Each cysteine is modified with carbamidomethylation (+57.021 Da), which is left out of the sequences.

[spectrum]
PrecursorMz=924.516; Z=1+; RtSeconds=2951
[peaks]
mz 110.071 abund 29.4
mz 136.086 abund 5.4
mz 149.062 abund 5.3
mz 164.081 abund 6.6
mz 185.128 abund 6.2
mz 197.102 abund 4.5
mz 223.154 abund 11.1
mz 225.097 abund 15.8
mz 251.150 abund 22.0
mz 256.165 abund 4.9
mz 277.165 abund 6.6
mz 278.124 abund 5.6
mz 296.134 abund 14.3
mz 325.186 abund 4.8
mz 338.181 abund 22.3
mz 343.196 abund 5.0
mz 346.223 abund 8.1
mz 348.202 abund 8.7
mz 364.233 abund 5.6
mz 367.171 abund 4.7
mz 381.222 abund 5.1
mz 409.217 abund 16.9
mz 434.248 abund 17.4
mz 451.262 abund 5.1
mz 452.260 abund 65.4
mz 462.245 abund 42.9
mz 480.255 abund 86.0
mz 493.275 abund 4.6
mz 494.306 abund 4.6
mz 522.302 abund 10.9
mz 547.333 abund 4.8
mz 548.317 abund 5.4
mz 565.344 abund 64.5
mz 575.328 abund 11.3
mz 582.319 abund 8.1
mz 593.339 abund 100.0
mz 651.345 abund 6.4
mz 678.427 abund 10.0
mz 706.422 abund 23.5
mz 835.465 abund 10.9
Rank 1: ALASHLIEA
Assignment confidence: high, 99%
Mods: none; Chemical formula: C41H69N11O13; Calculated mass: 923.5076 Da; Share of listed intensity explained: 87%; Cleavages seen: 7 of 8; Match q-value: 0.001; From protein: EH domain-containing protein 2 (EHD2, Q9NZN4); Observed mass: 923.509 Da; Order not shown by the fragments: A1-L2
Annotated peaks: immonium H at 110.071, b2 at 185.128, SH-28 internal at 197.102, HL-28 internal at 223.154, SH internal at 225.097, HL internal at 251.150, b3 at 256.165, ASH-18 internal at 278.124, ASH internal at 296.134, b4-18 at 325.186, SHL internal at 338.181, b4 at 343.196, HLI internal at 364.233, LASH internal at 409.217, SHLI internal at 451.262, a5 at 452.260, b5-18 at 462.245, b5 at 480.255, HLIE internal at 493.275, a6 at 565.344, b6-18 at 575.328, y5 at 582.319, b6 at 593.339, y6-18 at 651.345, a7 at 678.427, b7 at 706.422, b8 at 835.465

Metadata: Recorded for this sample: organism: Homo sapiens infected with Mycobacterium bovis BCG; strain: THP-1; material: macrophage-like cells (PMA-differentiated); treatment: infection with BCG-GFP; extract: HLA class I-bound peptides (W6/32 immunoprecipitation); fraction: pooled odd HPLC fractions. Prep note: protease digestion skipped. Analysis was carried out on Orbitrap Fusion Lumos.